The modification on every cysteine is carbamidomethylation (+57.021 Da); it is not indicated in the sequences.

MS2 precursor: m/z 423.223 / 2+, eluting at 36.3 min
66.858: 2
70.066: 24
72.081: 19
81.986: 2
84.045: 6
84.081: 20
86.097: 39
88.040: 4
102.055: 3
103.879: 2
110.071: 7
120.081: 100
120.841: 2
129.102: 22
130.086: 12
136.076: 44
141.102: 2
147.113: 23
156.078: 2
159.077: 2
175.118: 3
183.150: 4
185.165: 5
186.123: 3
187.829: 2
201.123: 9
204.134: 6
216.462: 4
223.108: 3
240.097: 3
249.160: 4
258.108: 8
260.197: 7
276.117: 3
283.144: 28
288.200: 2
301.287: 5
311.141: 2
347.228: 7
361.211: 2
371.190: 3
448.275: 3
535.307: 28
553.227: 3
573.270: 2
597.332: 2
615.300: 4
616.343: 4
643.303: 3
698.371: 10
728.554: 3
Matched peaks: y1 (147.113), y2 (260.197), y3 (347.228), y4 (448.275), y5 (535.307), y6 (698.371), b2 (311.141), y1-H2O (129.102), y1-NH3 (130.086), a2 (283.144), int. SL (201.123), int. STS-H2O (258.108), int. STS (276.117), K-NH3 immonium (84.081), L/I immonium (86.097), F immonium (120.081), Y immonium (136.076)
First choice: FYSTSLK (confidence 0.99)
Modified residues: none; Monoisotopic mass: 844.4331 Da; Backbone bonds with an ion: 6 of 6; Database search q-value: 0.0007; Protein match: Immunoglobulin heavy variable 2-70D (IGHV2-70D, A0A0C4DH43); Protein's organism: Homo sapiens; Measured neutral mass: 844.431 Da; Residues the ladder does not order: none

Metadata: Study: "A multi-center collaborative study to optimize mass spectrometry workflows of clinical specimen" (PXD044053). Species: Homo sapiens. The proteins were cleaved with trypsin. The experiment used HCD for fragmentation.